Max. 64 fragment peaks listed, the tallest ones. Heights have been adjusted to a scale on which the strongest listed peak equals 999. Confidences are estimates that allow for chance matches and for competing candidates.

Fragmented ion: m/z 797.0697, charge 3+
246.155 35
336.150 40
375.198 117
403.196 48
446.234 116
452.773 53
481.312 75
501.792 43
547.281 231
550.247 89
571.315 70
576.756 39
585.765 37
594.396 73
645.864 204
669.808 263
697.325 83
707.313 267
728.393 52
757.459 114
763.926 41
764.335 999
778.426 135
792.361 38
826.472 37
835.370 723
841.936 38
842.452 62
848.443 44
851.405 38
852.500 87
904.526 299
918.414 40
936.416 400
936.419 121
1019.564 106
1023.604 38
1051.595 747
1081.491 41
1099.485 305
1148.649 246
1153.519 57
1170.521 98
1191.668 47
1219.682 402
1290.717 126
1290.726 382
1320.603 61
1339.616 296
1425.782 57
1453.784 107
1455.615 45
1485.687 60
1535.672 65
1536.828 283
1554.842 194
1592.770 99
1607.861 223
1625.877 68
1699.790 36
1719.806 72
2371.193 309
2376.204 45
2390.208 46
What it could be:
- KGPVVLYFFPAAYTAGC[Carbamidomethyl]TAEAR 99%
PTMs: carbamidomethylation on C17; Monoisotopic mass: 2388.1936 Da; From protein: thioredoxin-dependent peroxiredoxin (CCNA_01745, A0A0H3C7B2); Organism: Caulobacter vibrioides; Stretches of unproven order: K1-V5, A21-R22
Peak labels:
mz,ion
246.155,y2
375.198,y3
446.234,y4
547.281,y5
707.313,y6
764.335,y7
835.370,y8
936.419,y9
1099.485,y10
550.247,y10++
1170.521,y11
585.765,y11++
669.808,y13++
1485.687,y14
481.312,b5
594.396,b6
757.459,b7
904.526,b8
452.773,b8++
1051.595,b9
1148.649,b10
1219.682,b11
1290.726,b12
645.864,b12++
1453.784,b13
1554.842,b14
1625.877,b15
918.414,y9-H2O
576.756,y11-H2O++
1320.603,y13-H2O
1536.828,b14-H2O
1607.861,b15-H2O
1023.604,a9
1425.782,a13
403.196,internal PAAY

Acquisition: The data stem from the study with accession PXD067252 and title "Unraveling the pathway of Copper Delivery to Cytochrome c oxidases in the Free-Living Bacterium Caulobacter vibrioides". Sample: Caulobacter vibrioides NA1000. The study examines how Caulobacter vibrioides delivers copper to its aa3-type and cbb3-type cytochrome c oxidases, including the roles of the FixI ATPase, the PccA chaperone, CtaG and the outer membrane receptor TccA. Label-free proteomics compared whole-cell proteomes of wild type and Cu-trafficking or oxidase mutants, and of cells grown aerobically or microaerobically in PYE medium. Sample details: strain: NA1000; material: whole cells. The peptides come from proteins digested with trypsin. Run on timsTOF Pro.